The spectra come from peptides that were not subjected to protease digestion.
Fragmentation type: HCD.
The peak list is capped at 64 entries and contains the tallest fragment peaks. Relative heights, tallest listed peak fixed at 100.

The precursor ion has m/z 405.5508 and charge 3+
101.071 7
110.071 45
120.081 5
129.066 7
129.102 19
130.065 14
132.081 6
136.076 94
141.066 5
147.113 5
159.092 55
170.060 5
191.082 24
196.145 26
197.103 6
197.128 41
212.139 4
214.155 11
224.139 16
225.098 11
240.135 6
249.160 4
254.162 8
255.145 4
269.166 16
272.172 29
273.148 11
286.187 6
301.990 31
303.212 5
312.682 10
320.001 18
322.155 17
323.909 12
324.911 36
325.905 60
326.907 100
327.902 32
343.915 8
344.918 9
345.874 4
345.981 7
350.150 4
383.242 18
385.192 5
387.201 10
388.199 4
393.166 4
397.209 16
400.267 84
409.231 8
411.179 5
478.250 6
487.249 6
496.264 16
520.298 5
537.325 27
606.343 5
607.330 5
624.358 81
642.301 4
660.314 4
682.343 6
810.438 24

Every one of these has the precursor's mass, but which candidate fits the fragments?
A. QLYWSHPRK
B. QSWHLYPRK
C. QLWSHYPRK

Answer: A (QLYWSHPRK).

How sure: 99%
Interpreted peaks:
101.071,a1+
110.071,immonium H
129.102,y1-H2O+
136.076,immonium Y
147.113,y1+
159.092,immonium W
197.103,SH-CO internal
214.155,a2+
224.139,b2-H2O+
225.098,SH internal
254.162,PR internal
269.166,y4++
286.187,y2-NH3+
303.212,y2+
312.682,y5++
322.155,YW-CO internal
350.150,YW internal
383.242,y3-NH3+
387.201,b3-H2O+
393.166,WSH-H2O internal
397.209,y6-NH3++
400.267,y3+
411.179,WSH internal
478.250,y7-H2O++
487.249,y7++
520.298,y4-NH3+
537.325,y4+
606.343,y5-H2O+
607.330,y5-NH3+
624.358,y5+
660.314,b5-H2O+
810.438,y6+